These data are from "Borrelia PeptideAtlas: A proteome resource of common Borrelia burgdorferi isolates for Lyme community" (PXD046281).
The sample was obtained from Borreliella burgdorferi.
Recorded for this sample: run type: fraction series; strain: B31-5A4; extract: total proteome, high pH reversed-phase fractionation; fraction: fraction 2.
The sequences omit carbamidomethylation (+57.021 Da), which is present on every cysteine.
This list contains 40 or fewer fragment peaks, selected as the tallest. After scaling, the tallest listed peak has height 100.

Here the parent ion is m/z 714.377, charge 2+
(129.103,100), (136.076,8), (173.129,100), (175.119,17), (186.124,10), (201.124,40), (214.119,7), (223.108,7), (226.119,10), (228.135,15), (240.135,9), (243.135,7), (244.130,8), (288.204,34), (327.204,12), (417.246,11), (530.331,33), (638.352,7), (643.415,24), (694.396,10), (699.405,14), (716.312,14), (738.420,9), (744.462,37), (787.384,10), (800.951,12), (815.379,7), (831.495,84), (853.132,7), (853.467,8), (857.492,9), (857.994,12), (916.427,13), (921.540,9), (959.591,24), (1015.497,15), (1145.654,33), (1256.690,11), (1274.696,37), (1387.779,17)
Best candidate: unidentified
Observed mass: 1426.739 Da